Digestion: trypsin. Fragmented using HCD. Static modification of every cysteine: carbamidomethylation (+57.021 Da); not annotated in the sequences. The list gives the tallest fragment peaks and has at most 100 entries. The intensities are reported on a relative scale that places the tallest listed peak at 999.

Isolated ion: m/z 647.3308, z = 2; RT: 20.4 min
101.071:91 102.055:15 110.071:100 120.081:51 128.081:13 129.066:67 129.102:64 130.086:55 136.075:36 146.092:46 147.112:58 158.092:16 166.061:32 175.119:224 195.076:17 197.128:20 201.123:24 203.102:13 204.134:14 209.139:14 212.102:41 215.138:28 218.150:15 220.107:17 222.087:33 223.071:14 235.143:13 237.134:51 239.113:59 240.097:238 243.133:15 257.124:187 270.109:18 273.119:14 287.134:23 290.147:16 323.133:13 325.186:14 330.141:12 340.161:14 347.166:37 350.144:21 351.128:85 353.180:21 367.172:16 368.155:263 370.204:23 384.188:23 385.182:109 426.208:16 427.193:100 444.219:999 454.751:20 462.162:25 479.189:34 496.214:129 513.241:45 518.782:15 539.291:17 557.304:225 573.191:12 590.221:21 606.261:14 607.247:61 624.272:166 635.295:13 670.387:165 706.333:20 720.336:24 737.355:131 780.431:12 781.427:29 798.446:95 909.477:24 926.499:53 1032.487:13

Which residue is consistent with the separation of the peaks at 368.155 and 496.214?
Spacing 128.059 -> glutamine (Q), residue mass 128.059.

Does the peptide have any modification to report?
Yes, the peptide is modified: cyclisation to pyroglutamate on the N-terminus.

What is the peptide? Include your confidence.
(-17.03)-QQQQQLLPGDR (high, 99%)

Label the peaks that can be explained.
[(175.119, "y(1)+"), (290.147, "y(2)+"), (347.166, "y(3)+"), (444.219, "y(4)+"), (557.304, "y(5)+"), (670.387, "y(6)+"), (798.446, "y(7)+"), (926.499, "y(8)+"), (240.097, "b(2)+"), (368.155, "b(3)+"), (496.214, "b(4)+"), (624.272, "b(5)+"), (737.355, "b(6)+"), (158.092, "y(1)-NH3+"), (273.119, "y(2)-NH3+"), (330.141, "y(3)-NH3+"), (426.208, "y(4)-H2O+"), (427.193, "y(4)-NH3+"), (539.291, "y(5)-H2O+"), (780.431, "y(7)-H2O+"), (909.477, "y(8)-NH3+"), (454.751, "y(8)-H2O++"), (518.782, "y(9)-H2O++"), (222.087, "b(2)-H2O+"), (223.071, "b(2)-NH3+"), (350.144, "b(3)-H2O+"), (351.128, "b(3)-NH3+"), (479.189, "b(4)-NH3+"), (606.261, "b(5)-H2O+"), (607.247, "b(5)-NH3+"), (720.336, "b(6)-NH3+"), (212.102, "a(2)+"), (340.161, "a(3)+"), (257.124, "internal QQ"), (270.109, "internal PGD"), (385.182, "internal QQQ"), (513.241, "internal QQQQ"), (101.071, "Q immonium")]